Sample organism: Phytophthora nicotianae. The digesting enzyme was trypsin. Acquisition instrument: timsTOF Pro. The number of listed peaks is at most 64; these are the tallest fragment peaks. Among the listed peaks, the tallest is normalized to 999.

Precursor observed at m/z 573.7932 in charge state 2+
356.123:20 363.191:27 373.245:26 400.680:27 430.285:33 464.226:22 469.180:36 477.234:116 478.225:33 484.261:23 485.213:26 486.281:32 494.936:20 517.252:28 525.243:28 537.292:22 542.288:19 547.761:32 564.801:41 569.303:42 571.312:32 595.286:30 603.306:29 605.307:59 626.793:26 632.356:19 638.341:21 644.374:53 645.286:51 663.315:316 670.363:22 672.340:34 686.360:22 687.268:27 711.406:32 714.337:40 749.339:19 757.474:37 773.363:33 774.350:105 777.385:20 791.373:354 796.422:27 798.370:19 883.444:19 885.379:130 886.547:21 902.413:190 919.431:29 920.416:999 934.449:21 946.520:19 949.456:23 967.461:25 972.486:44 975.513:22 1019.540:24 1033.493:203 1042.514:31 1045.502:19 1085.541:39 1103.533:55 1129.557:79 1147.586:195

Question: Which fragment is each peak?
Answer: 363.191 [y3], 477.234 [y5], 517.252 [y9^2+], 663.315 [y6], 670.363 [b5], 773.363 [y7-H2O], 774.350 [y7-NH3], 791.373 [y7], 902.413 [y8-H2O], 920.416 [y8], 1033.493 [y9]

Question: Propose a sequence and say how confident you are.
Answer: LLEQWGGTDK
Assignment confidence: 99%
Other possibilities: nothing close

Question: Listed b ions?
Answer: b5.

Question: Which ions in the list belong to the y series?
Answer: y3, y5, y6, y7, y8 and y9.